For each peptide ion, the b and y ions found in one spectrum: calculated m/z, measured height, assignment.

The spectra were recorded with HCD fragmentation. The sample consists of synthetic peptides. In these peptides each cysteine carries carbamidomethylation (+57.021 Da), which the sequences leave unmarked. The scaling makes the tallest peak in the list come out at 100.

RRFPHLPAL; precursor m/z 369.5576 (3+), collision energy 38
132.102 16 y1
157.108 3 b2²⁺
203.139 1 y2
230.643 2 b3²⁺
279.169 3 b4²⁺
300.192 3 y3
313.210 2 b2
347.698 100 b5²⁺
404.240 18 b6²⁺
452.767 7 b7²⁺
460.278 2 b3
488.285 1 b8²⁺
557.331 13 b4
694.390 14 b5
807.474 1 b6
904.526 1 b7

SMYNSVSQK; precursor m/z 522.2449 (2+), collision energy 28
147.113 4 y1
219.080 25 b2
275.171 3 y2
362.203 17 y3
382.143 3 b3
413.209 8 y7²⁺
461.272 7 y4
478.729 4 y8²⁺
496.186 1 b4
548.304 19 y5
583.218 1 b5
662.347 36 y6
825.410 100 y7
956.451 2 y8

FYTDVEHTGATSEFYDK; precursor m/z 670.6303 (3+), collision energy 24
147.113 1 y1
262.140 1 y2
311.139 16 b2
412.187 2 b3
425.203 1 y3
445.201 1 y7²⁺
561.249 2 b10²⁺
572.271 2 y4
628.283 2 y11²⁺
692.804 3 y12²⁺
742.339 4 y13²⁺
788.346 1 y6
799.852 10 y14²⁺
850.376 100 y15²⁺
889.394 2 y7
931.908 18 y16²⁺
960.431 1 y8
1017.452 2 y9
1118.500 3 y10
1255.559 1 y11

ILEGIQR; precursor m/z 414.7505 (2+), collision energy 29
175.119 1 y1
227.175 18 b2
237.145 1 y4²⁺
301.666 1 y5²⁺
356.218 1 b3
358.208 4 y6²⁺
473.283 18 y4
602.326 100 y5
715.410 44 y6

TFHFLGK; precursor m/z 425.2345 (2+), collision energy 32
147.113 29 y1
204.134 49 y2
249.123 12 b2
301.176 100 y5²⁺
317.218 38 y3
374.711 39 y6²⁺
386.182 48 b3
464.287 60 y4
533.251 17 b4
601.346 90 y5
646.335 5 b5
703.356 5 b6
748.414 11 y6

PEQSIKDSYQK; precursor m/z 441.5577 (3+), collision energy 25
147.113 35 y1
227.103 31 b2
275.171 6 y2
355.161 26 b3
384.698 21 y6²⁺
399.703 25 b7²⁺
438.235 9 y3
441.240 81 y7²⁺
443.219 9 b8²⁺
484.756 11 y8²⁺
524.751 6 b9²⁺
525.267 25 y4
548.785 45 y9²⁺
555.277 21 b5
588.780 7 b10²⁺
613.307 100 y10²⁺
640.294 57 y5
768.389 20 y6
968.505 6 y8
1048.495 3 b9

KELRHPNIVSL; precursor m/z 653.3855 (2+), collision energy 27
219.134 9 y2
438.246 10 b7²⁺
494.788 50 b8²⁺
544.322 100 b9²⁺
587.838 33 b10²⁺
642.382 6 y6
664.389 15 b5
875.485 6 b7
988.569 5 b8
1048.626 5 y9
1087.637 7 b9

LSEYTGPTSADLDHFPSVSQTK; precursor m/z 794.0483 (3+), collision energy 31
147.113 17 y1
201.123 40 b2
248.160 22 y2
330.166 31 b3
376.219 6 y3
463.251 32 y4
493.229 9 b4
515.769 5 y9²⁺
562.320 5 y5
594.277 6 b5
629.825 5 y11²⁺
649.352 6 y6
651.298 6 b6
687.338 7 y12²⁺
722.857 11 y13²⁺
746.404 89 y7
766.373 19 y14²⁺
816.897 9 y15²⁺
865.423 62 y16²⁺
893.473 24 y8
893.934 100 y17²⁺
944.458 89 y18²⁺
1025.990 30 y19²⁺
1030.532 22 y9
1090.511 9 y20²⁺
1134.027 11 y21²⁺
1145.559 12 y10
1258.643 9 y11
1373.670 10 y12
1444.707 6 y13
1531.739 4 y14